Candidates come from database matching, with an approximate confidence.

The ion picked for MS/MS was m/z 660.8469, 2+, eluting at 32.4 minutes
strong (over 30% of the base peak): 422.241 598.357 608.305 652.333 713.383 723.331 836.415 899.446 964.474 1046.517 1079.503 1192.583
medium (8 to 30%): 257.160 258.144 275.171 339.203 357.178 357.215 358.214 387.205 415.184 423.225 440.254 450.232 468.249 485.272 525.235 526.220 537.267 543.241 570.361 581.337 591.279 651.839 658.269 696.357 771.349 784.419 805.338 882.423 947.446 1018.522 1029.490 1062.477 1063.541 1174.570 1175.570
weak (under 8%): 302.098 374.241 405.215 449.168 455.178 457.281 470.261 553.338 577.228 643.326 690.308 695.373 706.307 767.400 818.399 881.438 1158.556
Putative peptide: KLDQIDADFQK
ID confidence: 99%
PTMs: none | Formula: C58H93N15O20 | Theoretical neutral mass: 1319.6721 Da | Bonds covered: 10 of 10 | Observed mass: 1319.679 Da | Stretches of unproven order: none
Peak identities: y(2)-H2O (257.160) | y(2)-NH3 (258.144) | y(2) (275.171) | int DAD (302.098) | b(3)-H2O (339.203) | int LDQ (357.178) | b(3) (357.215) | y(3)-NH3 (405.215) | int IDAD (415.184) | y(3) (422.241) | int DADF (449.168) | b(8)(2+) (450.232) | a(4) (457.281) | b(4)-NH3 (468.249) | int LDQI (470.261) | b(4) (485.272) | y(4) (537.267) | a(5) (570.361) | y(5)-NH3 (591.279) | b(5) (598.357) | y(5) (608.305) | prec-H2O(2+) (651.839) | prec-NH3(2+) (652.333) | b(6)-H2O (695.373) | b(6)-NH3 (696.357) | y(6)-NH3 (706.307) | b(6) (713.383) | y(6) (723.331) | b(7)-NH3 (767.400) | b(7) (784.419) | y(7)-H2O (818.399) | y(7) (836.415) | b(8)-H2O (881.438) | b(8)-NH3 (882.423) | b(8) (899.446) | y(8)-NH3 (947.446) | y(8) (964.474) | a(9) (1018.522) | b(9)-NH3 (1029.490) | b(9) (1046.517) | y(9)-NH3 (1062.477) | y(9) (1079.503) | b(10) (1174.570) | b(10) M+1 (1175.570) | y(10) (1192.583)

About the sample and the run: Sample source (organism): Adineta vaga. Experimental condition: material: whole animal soluble protein extract. Cleavage enzyme: trypsin. Acquisition was done on timsTOF Pro.